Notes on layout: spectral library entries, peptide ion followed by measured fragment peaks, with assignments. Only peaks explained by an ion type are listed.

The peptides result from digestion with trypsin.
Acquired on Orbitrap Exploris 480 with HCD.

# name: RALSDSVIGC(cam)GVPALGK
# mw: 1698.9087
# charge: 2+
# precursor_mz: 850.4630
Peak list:
pic 129.1019 / 12 = y1-18
pic 130.0859 / 5 = y1-17
pic 141.1020 / 4 = internal PA-28
pic 147.1124 / 11 = y1
pic 169.0967 / 16 = internal PA
pic 186.1238 / 6 = y2-18
pic 204.1342 / 30 = y2
pic 282.1812 / 11 = internal PAL
pic 299.2073 / 3 = y3-18
pic 302.1350 / 5 = internal DSV
pic 317.2176 / 20 = y3
pic 325.1859 / 3 = internal GVPA
pic 339.2039 / 4 = internal PALG
pic 485.3069 / 100 = y5
pic 543.2899 / 19 = b5
pic 558.7764 / 3 = b11(2+)
pic 641.4009 / 4 = y7
pic 729.3879 / 8 = b7
pic 841.9377 / 9 = precursor-17(2+)
pic 842.4739 / 24 = b8
pic 858.4482 / 10 = y9
pic 899.4855 / 5 = b9
pic 971.5258 / 5 = y10
pic 1059.5338 / 6 = b10
pic 1116.5441 / 17 = b11
pic 1157.6396 / 8 = y12
pic 1187.6196 / 26 = a12
pic 1198.5763 / 3 = b12-17
pic 1215.6124 / 86 = b12
pic 1383.6940 / 13 = b14
pic 1496.7812 / 12 = b15
pic 1553.8077 / 5 = b16
Probability: 99%